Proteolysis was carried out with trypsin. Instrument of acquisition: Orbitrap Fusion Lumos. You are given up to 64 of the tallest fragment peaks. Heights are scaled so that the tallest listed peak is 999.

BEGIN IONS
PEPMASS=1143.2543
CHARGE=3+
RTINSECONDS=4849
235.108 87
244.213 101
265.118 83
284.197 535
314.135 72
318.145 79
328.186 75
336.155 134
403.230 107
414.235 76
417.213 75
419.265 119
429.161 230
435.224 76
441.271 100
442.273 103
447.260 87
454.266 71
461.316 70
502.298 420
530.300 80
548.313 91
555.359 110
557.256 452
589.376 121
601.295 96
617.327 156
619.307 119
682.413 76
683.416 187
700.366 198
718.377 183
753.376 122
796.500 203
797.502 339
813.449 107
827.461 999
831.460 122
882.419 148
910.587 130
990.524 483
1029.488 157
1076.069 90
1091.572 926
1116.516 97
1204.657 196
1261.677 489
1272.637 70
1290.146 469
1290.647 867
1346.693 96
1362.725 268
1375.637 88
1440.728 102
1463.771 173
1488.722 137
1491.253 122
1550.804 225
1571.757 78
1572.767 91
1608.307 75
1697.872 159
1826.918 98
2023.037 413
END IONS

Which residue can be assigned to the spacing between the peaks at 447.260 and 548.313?
Measured gap 101.053 versus residue mass 101.048: a match to threonine (T).

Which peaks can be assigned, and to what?
235.11 = internal-AY; 265.12 = internal-YT; 284.20 = b3; 314.14 = internal-PSE; 318.15 = internal-AYT-H2O; 328.19 = internal-IDV; 336.16 = internal-AYT; 403.23 = y3; 414.24 = y7^2; 419.27 = a4; 429.16 = internal-PSED; 435.22 = internal-VAYT; 441.27 = internal-IDVL; 447.26 = b4; 454.27 = internal-KPVE; 502.30 = y4; 530.30 = b5-H2O; 548.31 = b5; 557.26 = internal-PSEDK; 617.33 = y5; 718.38 = b7-H2O; 827.46 = y7; 831.46 = b8-H2O; 990.52 = y8; 1076.07 = y19^2; 1091.57 = y9; 1204.66 = y10; 1261.68 = y11; 1290.15 = y23^2; 1290.65 = y23^2 iso1; 1346.69 = y24^2; 1362.73 = y12; 1440.73 = y26^2; 1463.77 = y13; 1491.25 = y27^2; 1550.80 = y14; 1608.31 = y29^2; 1697.87 = y15; 1826.92 = y16; 2023.04 = y18

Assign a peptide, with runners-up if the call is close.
{"IVAYTSTLPSEDKPVEFSTTGITYPIDVLDR": "99%"}

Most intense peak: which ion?
Ion: y7. m/z: 827.461. Corresponds to the last 7 residues (PIDVLDR), charge 1+.

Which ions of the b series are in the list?
b3, b4 and b5.

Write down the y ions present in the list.
y3, y4, y5, y7, y8, y9, y10, y11, y12, y13, y14, y15, y16, y18, y19, y23, y24, y26, y27 and y29.